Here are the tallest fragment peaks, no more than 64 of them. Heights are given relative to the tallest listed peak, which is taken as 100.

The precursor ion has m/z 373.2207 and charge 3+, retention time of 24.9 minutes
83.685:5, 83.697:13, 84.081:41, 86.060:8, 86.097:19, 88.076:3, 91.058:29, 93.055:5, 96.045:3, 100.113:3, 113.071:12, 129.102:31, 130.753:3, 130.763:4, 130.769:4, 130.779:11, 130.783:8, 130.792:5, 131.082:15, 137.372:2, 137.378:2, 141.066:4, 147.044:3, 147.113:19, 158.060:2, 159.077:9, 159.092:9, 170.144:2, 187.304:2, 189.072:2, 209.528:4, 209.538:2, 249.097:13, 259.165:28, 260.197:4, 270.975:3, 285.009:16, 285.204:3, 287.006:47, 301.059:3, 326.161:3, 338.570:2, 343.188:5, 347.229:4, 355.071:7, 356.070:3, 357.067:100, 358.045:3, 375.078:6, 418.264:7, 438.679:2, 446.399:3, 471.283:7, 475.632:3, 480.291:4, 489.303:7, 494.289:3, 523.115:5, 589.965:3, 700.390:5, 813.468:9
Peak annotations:
ion	m/z
imm K-NH3	84.081
imm L/I	86.097
y1-H2O	129.102
a2	131.082
b2-H2O	141.066
y1	147.113
b2	159.077
imm W	159.092
y2	260.197
y3	347.229
y4	418.264
y8-H2O++	471.283
y8++	480.291
y5	489.303
b6	700.390
First choice: GTWRKAASLK (confident)
Elemental formula: C50H84N16O13 | Theoretical neutral mass: 1116.6404 Da | Backbone bonds with an ion: 6 of 9 | From protein: Large ribosomal subunit protein uL4 (RPL4, P36578) | Species: Homo sapiens | Measured neutral mass: 1116.640 Da | Stretches of unproven order: G1-T2, W3-K5

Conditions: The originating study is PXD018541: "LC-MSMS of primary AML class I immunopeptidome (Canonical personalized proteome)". Derived from Homo sapiens. About 98 million thawed leukemic blasts were snap-frozen. MHC class I peptides were immunopurified and analysed by label-free LC-MS/MS on a Q Exactive HF, mostly in two technical replicates per sample. Experimental condition: material: leukemic blasts; clinical group: acute myeloid leukemia; extract: MHC class I peptides. No enzymatic digestion preceded the measurement of these peptides. Which instrument? Q Exactive HF.